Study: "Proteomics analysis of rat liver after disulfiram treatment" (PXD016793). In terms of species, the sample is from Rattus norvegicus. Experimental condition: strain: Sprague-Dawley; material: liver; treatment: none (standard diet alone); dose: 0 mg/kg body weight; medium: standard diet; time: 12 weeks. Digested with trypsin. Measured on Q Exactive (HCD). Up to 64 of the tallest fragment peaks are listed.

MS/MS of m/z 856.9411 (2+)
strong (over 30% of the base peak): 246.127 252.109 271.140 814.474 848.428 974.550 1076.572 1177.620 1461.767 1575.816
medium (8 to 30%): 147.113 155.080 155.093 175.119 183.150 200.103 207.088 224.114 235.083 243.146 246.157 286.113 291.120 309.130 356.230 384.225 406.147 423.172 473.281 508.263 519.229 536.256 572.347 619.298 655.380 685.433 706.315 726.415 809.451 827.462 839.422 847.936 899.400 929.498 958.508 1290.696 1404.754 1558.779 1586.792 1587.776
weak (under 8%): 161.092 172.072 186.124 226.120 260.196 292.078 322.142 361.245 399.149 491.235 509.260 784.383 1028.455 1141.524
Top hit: HNGNITFDEIVNIAR
How sure: near certain
Cleavages seen: 13 of 14
Neutral mass: 1711.868 Da
Order not fixed by the main ion series: N12-I13
Peaks accounted for: y1 175.119; y2 246.157; y4 473.281; y5 572.347; y6 685.433; y7 814.474; y8 929.498; y9 1076.572; y10 1177.620; y11 1290.696; y12 1404.754; y13 1461.767; y14 1575.816; b2 252.109; b3 309.130; b4 423.172; b5 536.256; b8 899.400; b10 1141.524; y14-NH3 1558.779; b2-NH3 235.083; b3-H2O 291.120; b4-NH3 406.147; b5-NH3 519.229; b6-H2O 619.298; a2 224.114; a5 508.263; precursor-H2O 2+ 847.936; precursor-NH3 2+ 848.428; NG internal 172.072; NGN internal 286.113